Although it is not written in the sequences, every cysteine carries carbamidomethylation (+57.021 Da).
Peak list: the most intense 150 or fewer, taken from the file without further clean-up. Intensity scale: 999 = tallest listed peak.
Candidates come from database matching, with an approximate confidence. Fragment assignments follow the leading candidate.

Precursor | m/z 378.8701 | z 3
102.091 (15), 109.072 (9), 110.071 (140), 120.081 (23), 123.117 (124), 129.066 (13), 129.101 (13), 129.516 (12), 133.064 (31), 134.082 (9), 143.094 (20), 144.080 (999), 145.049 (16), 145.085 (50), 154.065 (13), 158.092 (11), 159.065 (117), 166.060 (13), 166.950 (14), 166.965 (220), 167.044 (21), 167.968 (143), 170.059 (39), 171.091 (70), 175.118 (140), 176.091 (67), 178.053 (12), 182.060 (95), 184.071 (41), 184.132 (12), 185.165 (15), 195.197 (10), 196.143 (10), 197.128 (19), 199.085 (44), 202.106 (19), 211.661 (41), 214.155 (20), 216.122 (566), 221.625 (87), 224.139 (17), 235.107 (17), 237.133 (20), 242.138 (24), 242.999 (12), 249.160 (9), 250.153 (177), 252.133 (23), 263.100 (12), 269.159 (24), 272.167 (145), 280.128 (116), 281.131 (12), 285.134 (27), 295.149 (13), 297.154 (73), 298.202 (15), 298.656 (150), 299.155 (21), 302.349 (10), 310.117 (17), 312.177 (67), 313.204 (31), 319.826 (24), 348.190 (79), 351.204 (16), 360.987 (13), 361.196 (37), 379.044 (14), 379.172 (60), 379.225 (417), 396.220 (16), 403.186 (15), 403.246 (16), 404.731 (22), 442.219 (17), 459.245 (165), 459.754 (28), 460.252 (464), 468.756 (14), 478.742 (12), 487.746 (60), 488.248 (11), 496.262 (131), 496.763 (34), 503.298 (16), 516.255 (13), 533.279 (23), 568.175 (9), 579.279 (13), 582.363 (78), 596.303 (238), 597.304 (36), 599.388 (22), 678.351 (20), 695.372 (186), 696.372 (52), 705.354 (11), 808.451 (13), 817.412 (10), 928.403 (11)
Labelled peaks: 158.092 = y1-NH3 | 175.118 = y1 | 295.149 = b4-H2O | 348.190 = b7^2 | 460.252 = y8^2 | 695.372 = b7 | 696.372 = b7+i
Top hit: ASGPEPRPPAR, 0.55; or AGSKAGSRASSR, 0.20; or something else, 0.25
Observed mass: 1133.588 Da

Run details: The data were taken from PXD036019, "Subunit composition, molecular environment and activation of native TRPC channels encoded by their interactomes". The study covers Mus musculus and Rattus norvegicus. Sample conditions: material: brain plasma membrane-enriched fraction; genotype: TRPC1 knockout; treatment: affinity purification with anti-TRPC1 antibodies (1A+1B); extract: solubilised in ComplexioLyte CL-91. Digestion enzyme: trypsin.